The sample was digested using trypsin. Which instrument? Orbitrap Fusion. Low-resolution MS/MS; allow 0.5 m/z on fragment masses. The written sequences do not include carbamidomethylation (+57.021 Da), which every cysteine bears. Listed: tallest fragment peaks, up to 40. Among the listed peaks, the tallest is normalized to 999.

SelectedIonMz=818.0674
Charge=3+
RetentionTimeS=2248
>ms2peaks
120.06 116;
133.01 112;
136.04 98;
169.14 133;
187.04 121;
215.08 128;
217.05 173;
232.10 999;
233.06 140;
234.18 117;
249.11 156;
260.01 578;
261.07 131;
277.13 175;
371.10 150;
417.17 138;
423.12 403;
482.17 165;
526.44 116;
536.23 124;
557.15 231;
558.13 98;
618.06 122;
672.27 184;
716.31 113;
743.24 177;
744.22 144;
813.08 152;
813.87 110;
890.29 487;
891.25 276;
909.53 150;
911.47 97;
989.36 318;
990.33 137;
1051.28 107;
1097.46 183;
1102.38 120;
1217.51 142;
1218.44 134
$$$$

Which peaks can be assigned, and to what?
120.06 = Imm-F, 133.01 = a1, 136.04 = Imm-Y, 217.05 = y2-NH3, 232.10 = a2, 260.01 = b2, 371.10 = y3, 423.12 = b3, 536.23 = b4, 557.15 = y4, 558.13 = y4 13C, 672.27 = y5, 743.24 = y6, 890.29 = y7, 891.25 = y7 13C, 909.53 = y16 2+, 989.36 = y8, 990.33 = y8 13C, 1051.28 = b9, 1097.46 = y19 2+, 1102.38 = y9, 1217.51 = y10, 1218.44 = y10 13C

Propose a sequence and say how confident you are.
1. CVYLVSEEALADLVFADWHSK, probability 0.99

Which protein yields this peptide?
U5 small nuclear ribonucleoprotein 200 kDa helicase (Brr2, Q9VUV9, Drosophila melanogaster), residues 1376 to 1396.

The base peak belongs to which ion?
Peak m/z 232.10 -> a2: the first 2 residues (CV), charge 1+, minus CO.